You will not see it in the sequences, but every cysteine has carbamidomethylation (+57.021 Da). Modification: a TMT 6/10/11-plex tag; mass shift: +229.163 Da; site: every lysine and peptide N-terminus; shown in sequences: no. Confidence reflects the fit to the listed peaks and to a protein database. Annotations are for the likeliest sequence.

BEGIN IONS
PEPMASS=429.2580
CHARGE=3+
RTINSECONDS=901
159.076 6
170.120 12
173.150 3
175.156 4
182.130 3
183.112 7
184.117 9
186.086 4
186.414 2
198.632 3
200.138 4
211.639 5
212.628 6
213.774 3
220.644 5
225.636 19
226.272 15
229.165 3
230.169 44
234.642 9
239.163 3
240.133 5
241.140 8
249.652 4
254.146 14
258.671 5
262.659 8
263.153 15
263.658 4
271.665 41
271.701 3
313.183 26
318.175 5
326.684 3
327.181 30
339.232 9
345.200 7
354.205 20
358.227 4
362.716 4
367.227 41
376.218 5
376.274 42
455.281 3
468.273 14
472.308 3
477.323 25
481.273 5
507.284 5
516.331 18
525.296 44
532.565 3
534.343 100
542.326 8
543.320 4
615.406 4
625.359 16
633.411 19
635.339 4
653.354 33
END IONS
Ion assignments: y1 (376.274); y2 (477.323); y2++ (239.163); y3 (534.343); y4 (633.411); b1 (367.227); b1++ (184.117); b2 (468.273); b2++ (234.642); b3 (525.296); b3++ (263.153); b4 (653.354); b4++ (327.181); y3-H2O (516.331); y3-H2O++ (258.671); y4-H2O (615.406); b2-H2O++ (225.636); b3-H2O (507.284); b3-H2O++ (254.146); b4-H2O (635.339); b4-H2O++ (318.175); a1 (339.232); a4 (625.359); internal-TG (159.076); internal-GQ (186.086); intact tag (230.169)
Possible peptides:
1. HTGQVGTK, probability 99%
Mods: only the fixed ones | Chemical formula: C50[13C]8H98N14[15N]2O16 | Theoretical neutral mass: 1284.7556 Da | Share of listed intensity explained: 69% | Backbone bonds with an ion: 7 of 7 | Protein: Eukaryotic translation initiation factor 2-alpha kinase 3 (EIF2AK3, Q9NZJ5) | Residues: 981-988 | Species: Homo sapiens | Measured neutral mass: 1284.752 Da | Residues whose order the peaks leave open: none

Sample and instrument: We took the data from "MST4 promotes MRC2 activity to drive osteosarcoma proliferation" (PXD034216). The biological source of the sample is Homo sapiens. The sample: strain: SaOS-2; material: osteosarcoma cells; tmt mix: MST4 overexpression and empty vector control, three replicates each. Enzymatic digestion was performed using trypsin. For these measurements the instrument was Orbitrap Fusion and fragmentation was done by HCD.